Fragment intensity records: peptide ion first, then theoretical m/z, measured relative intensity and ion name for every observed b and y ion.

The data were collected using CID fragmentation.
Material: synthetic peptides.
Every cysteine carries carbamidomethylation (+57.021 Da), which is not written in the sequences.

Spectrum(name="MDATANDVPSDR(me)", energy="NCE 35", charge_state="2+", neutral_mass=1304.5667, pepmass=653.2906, peak_list=[(189.1346,1,"y(1)+"),(247.0747,3,"b(2)+"),(318.1118,5,"b(3)+"),(391.1936,3,"y(3)+"),(419.1595,4,"b(4)+"),(444.2145,1,"y(8)++"),(488.2463,100,"y(4)+"),(490.1966,7,"b(5)+"),(494.7383,2,"y(9)++"),(530.2569,8,"y(10)++"),(587.3148,22,"y(5)+"),(604.2396,4,"b(6)+"),(702.3417,19,"y(6)+"),(719.2665,10,"b(7)+"),(816.3846,31,"y(7)+"),(818.3349,31,"b(8)+"),(887.4218,17,"y(8)+"),(988.4694,8,"y(9)+"),(1059.5065,3,"y(10)+"),(1117.4467,3,"b(11)+")])

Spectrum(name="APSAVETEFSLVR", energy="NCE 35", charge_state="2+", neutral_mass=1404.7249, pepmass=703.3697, peak_list=[(256.1292,5,"b(3)+"),(274.1874,6,"y(2)+"),(327.1663,13,"b(4)+"),(387.2714,8,"y(3)+"),(426.2347,19,"b(5)+"),(474.3035,20,"y(4)+"),(540.2902,3,"y(9)++"),(555.2773,17,"b(6)+"),(619.3248,2,"y(11)++"),(621.3719,41,"y(5)+"),(656.3250,13,"b(7)+"),(667.8512,52,"y(12)++"),(750.4145,24,"y(6)+"),(785.3676,7,"b(8)+"),(851.4622,52,"y(7)+"),(932.4360,7,"b(9)+"),(980.5048,100,"y(8)+"),(1019.4680,2,"b(10)+"),(1079.5731,36,"y(9)+"),(1132.5521,2,"b(11)+"),(1150.6102,12,"y(10)+"),(1231.6205,4,"b(12)+"),(1237.6423,22,"y(11)+")])

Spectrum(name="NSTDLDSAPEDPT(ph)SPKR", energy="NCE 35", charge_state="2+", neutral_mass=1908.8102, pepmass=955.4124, peak_list=[(303.1299,3,"b(3)+"),(400.2667,29,"y(3)+"),(418.1569,2,"b(4)+"),(487.2987,42,"y(4)+"),(505.2212,3,"y(8)++"),(531.2409,8,"b(5)+"),(553.7476,7,"y(9)++"),(589.2661,1,"y(10)++"),(632.7821,11,"y(11)++"),(646.2679,26,"b(6)+"),(668.3127,34,"y(5)+"),(690.2956,4,"y(12)++"),(733.2999,11,"b(7)+"),(746.8376,26,"y(13)++"),(765.3655,100,"y(6)+"),(804.3370,63,"b(8)+"),(854.8749,15,"y(15)++"),(880.3924,12,"y(7)+"),(898.3909,98,"y(16)++"),(901.3898,5,"b(9)+"),(1009.4350,12,"y(8)+"),(1030.4324,5,"b(10)+"),(1106.4878,100,"y(9)+"),(1145.4594,90,"b(11)+"),(1177.5249,17,"y(10)+"),(1264.5569,44,"y(11)+"),(1379.5839,10,"y(12)+"),(1423.5261,2,"b(13)+"),(1492.6680,5,"y(13)+"),(1510.5581,8,"b(14)+"),(1735.7058,7,"b(16)+")])

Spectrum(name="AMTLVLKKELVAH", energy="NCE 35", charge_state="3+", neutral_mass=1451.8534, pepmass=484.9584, peak_list=[(156.0768,10,"y(1)+"),(203.0849,6,"b(2)+"),(227.1139,4,"y(2)+"),(284.6581,2,"y(5)++"),(304.1326,4,"b(3)+"),(326.1823,4,"y(3)+"),(348.7056,4,"y(6)++"),(412.7531,11,"y(7)++"),(417.2166,42,"b(4)+"),(439.2664,12,"y(4)+"),(443.2831,4,"b(8)++"),(469.2951,23,"y(8)++"),(507.8044,5,"b(9)++"),(516.2850,14,"b(5)+"),(518.8293,26,"y(9)++"),(564.3465,2,"b(10)++"),(568.3090,9,"y(5)+"),(575.3713,34,"y(10)++"),(613.8807,4,"b(11)++"),(625.8952,100,"y(11)++"),(629.3691,2,"b(6)+"),(649.3992,12,"b(12)++"),(691.4154,15,"y(12)++"),(696.4039,4,"y(6)+"),(757.4641,1,"b(7)+"),(885.5590,1,"b(8)+")])

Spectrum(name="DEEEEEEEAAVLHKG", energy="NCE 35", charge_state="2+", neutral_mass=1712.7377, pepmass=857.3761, peak_list=[(341.1932,30,"y(3)+"),(374.1194,15,"b(3)+"),(454.2773,50,"y(4)+"),(477.2562,10,"y(9)++"),(503.1620,25,"b(4)+"),(541.7775,20,"y(10)++"),(553.3456,50,"y(5)+"),(606.2988,20,"y(11)++"),(624.3828,50,"y(6)+"),(632.2046,45,"b(5)+"),(670.8201,20,"y(12)++"),(695.4199,55,"y(7)+"),(735.3414,50,"y(13)++"),(761.2472,20,"b(6)+"),(799.8627,90,"y(14)++"),(819.8601,75,"b(14)++"),(824.4625,100,"y(8)+"),(890.2898,20,"b(7)+"),(953.5051,55,"y(9)+"),(1019.3324,15,"b(8)+"),(1082.5476,45,"y(10)+"),(1090.3695,25,"b(9)+"),(1161.4066,45,"b(10)+"),(1211.5902,45,"y(11)+"),(1260.4750,30,"b(11)+"),(1340.6328,15,"y(12)+"),(1373.5591,5,"b(12)+"),(1510.6180,30,"b(13)+")])

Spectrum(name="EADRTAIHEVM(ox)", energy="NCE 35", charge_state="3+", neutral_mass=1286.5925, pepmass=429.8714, peak_list=[(166.0532,29,"y(1)+"),(201.0870,5,"b(2)+"),(265.1216,4,"y(2)+"),(322.6536,3,"b(6)++"),(358.1758,25,"y(6)++"),(379.1956,2,"b(7)++"),(394.1642,13,"y(3)+"),(408.6996,100,"y(7)++"),(447.7250,3,"b(8)++"),(486.7502,2,"y(8)++"),(512.2463,17,"b(9)++"),(531.2231,11,"y(4)+"),(544.2637,36,"y(9)++"),(561.7805,34,"b(10)++"),(579.7822,1,"y(10)++"),(644.2998,11,"b(6)+"),(715.3444,33,"y(6)+")])

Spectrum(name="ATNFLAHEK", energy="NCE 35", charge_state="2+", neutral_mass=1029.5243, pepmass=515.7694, peak_list=[(173.0921,10,"b(2)+"),(276.1554,20,"y(2)+"),(287.1350,11,"b(3)+"),(372.7056,4,"y(6)++"),(413.2143,30,"y(3)+"),(429.7271,100,"y(7)++"),(434.2034,22,"b(4)+"),(442.7167,1,"b(8)++"),(480.2509,52,"y(8)++"),(484.2514,71,"y(4)+"),(547.2875,8,"b(5)+"),(597.3355,86,"y(5)+"),(618.3246,6,"b(6)+"),(744.4039,49,"y(6)+"),(755.3835,26,"b(7)+"),(858.4468,67,"y(7)+"),(884.4261,19,"b(8)+"),(959.4945,2,"y(8)+")])

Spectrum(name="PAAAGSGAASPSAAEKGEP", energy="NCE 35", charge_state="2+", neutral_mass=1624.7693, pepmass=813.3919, peak_list=[(311.1714,2,"b(4)+"),(430.2296,4,"y(4)+"),(443.2193,1,"y(9)++"),(559.2722,1,"y(5)+"),(583.2834,4,"b(8)+"),(630.3093,2,"y(6)+"),(654.3206,9,"b(9)+"),(662.8282,3,"b(16)++"),(691.3389,1,"b(17)++"),(701.3464,3,"y(7)+"),(729.3470,3,"y(17)++"),(741.3526,14,"b(10)+"),(755.8602,100,"b(18)++"),(764.8655,11,"y(18)++"),(885.4312,21,"y(9)+"),(925.4374,3,"b(12)+"),(972.4633,9,"y(10)+"),(996.4745,3,"b(13)+"),(1043.5004,8,"y(11)+"),(1114.5375,2,"y(12)+"),(1171.5590,4,"y(13)+"),(1196.5542,4,"b(15)+"),(1258.5909,3,"y(14)+"),(1315.6124,3,"y(15)+")])

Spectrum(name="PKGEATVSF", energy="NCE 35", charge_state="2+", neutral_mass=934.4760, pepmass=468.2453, peak_list=[(166.0863,35,"y(1)+"),(226.1550,5,"b(2)+"),(253.1183,78,"y(2)+"),(342.1898,4,"b(7)++"),(352.1867,7,"y(3)+"),(385.7058,20,"b(8)++"),(412.2191,8,"b(4)+"),(419.7189,1,"y(8)++"),(453.2344,5,"y(4)+"),(483.2562,9,"b(5)+"),(524.2715,4,"y(5)+"),(584.3038,18,"b(6)+"),(653.3141,10,"y(6)+"),(683.3723,100,"b(7)+"),(710.3356,4,"y(7)+"),(770.4043,44,"b(8)+"),(838.4305,2,"y(8)+")])

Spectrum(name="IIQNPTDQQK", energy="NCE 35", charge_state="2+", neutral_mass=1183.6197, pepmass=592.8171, peak_list=[(227.1754,16,"b(2)+"),(275.1714,4,"y(2)+"),(310.1559,3,"y(5)++"),(355.2340,31,"b(3)+"),(358.6823,16,"y(6)++"),(403.2299,13,"y(3)+"),(469.2769,29,"b(4)+"),(479.7331,100,"y(8)++"),(518.2569,12,"y(4)+"),(536.2751,22,"y(9)++"),(566.3297,10,"b(5)+"),(619.3046,4,"y(5)+"),(667.3774,3,"b(6)+"),(716.3574,72,"y(6)+"),(782.4043,13,"b(7)+"),(830.4003,81,"y(7)+"),(910.4629,9,"b(8)+"),(958.4589,47,"y(8)+"),(1038.5215,10,"b(9)+")])

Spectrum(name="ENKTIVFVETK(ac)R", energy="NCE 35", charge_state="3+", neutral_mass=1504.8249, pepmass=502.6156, peak_list=[(173.1159,2,"y(2)++"),(175.1190,4,"y(1)+"),(186.5975,3,"b(3)++"),(223.6397,2,"y(3)++"),(244.0928,3,"b(2)+"),(288.1610,14,"y(4)++"),(337.6952,34,"y(5)++"),(343.1976,6,"b(6)++"),(345.2245,26,"y(2)+"),(411.2294,36,"y(6)++"),(416.7318,15,"b(7)++"),(446.2722,78,"y(3)+"),(460.7636,16,"y(7)++"),(466.2660,59,"b(8)++"),(473.2354,11,"b(4)+"),(530.7873,29,"b(9)++"),(567.8295,7,"y(9)++"),(575.3148,100,"y(4)+"),(581.3112,12,"b(10)++"),(586.3195,7,"b(5)+"),(631.8770,6,"y(10)++"),(666.3639,7,"b(11)++"),(674.3832,29,"y(5)+"),(685.3879,17,"b(6)+"),(688.8984,4,"y(11)++"),(821.4516,8,"y(6)+"),(832.4564,21,"b(7)+"),(931.5247,4,"b(8)+")])